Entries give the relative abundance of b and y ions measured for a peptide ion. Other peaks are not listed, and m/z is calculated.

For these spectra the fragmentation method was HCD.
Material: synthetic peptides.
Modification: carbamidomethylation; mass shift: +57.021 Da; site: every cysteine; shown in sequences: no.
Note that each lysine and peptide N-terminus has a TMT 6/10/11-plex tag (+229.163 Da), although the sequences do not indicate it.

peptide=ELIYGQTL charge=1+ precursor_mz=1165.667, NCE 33
233.150:1 y(2),
359.213:48 b(1),
472.297:100 b(2),
581.293:1 y(5),
585.381:98 b(3),
748.444:39 b(4),
805.466:22 b(5),
933.524:24 b(6),
1034.572:9 b(7)

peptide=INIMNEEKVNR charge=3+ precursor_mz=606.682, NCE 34
175.119:98 y(1),
289.162:11 y(2),
343.254:62 b(1),
373.248:57 y(4)++,
388.230:11 y(3),
437.769:66 y(5)++,
457.297:64 b(2),
502.290:5 y(6)++,
559.312:12 y(7)++,
570.381:100 b(3),
624.832:25 y(8)++,
681.374:10 y(9)++,
701.422:31 b(4),
715.908:43 b(8)++,
738.396:64 y(10)++,
745.488:5 y(4),
765.442:17 b(9)++,
815.465:20 b(5),
822.463:67 b(10)++,
944.507:20 b(6),
1073.550:11 b(7),
1117.616:6 y(7),
1248.657:11 y(8)

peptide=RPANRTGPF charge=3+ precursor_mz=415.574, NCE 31
193.639:55 b(1)++,
263.139:100 y(2),
320.160:18 y(3),
334.706:9 b(4)++,
412.756:18 b(5)++,
430.225:18 y(8)++,
577.309:9 y(5),
691.352:27 y(6),
762.389:9 y(7),
859.442:45 y(8)

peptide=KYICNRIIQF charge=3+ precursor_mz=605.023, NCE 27
166.086:94 y(1),
294.145:34 y(2),
294.218:69 b(1)++,
375.749:62 b(2)++,
407.229:12 y(3),
432.291:100 b(3)++,
512.307:37 b(4)++,
569.328:41 b(5)++,
703.921:22 b(7)++,
760.463:56 b(8)++,
790.457:12 y(6),
824.492:47 b(9)++,
950.488:34 y(7),
1063.572:16 y(8)

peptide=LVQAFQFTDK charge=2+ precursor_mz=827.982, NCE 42
343.254:100 b(1),
376.276:69 y(1),
442.323:52 b(2),
491.303:13 y(2),
570.381:57 b(3),
592.350:15 y(3),
641.418:31 b(4),
739.419:13 y(4),
788.487:13 b(5),
867.477:5 y(5),
916.545:9 b(6),
1014.546:5 y(6),
1063.614:2 b(7),
1085.583:4 y(7),
1213.641:2 y(8),
1279.688:1 b(9),
1312.710:2 y(9)

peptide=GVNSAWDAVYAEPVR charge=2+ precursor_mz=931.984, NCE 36
175.119:50 y(1),
274.187:2 y(2),
287.192:46 b(1),
371.240:100 y(3),
386.260:32 b(2),
500.303:36 b(3),
571.320:11 y(5),
587.335:32 b(4),
658.372:53 b(5),
734.383:13 y(6),
833.452:5 y(7),
844.451:11 b(6),
904.489:92 y(8),
959.478:57 b(7),
1019.516:13 y(9),
1030.516:33 b(8),
1129.584:20 b(9),
1205.595:10 y(10),
1276.632:6 y(11),
1292.647:6 b(10),
1363.664:9 y(12),
1477.707:4 y(13),
1492.727:3 b(12)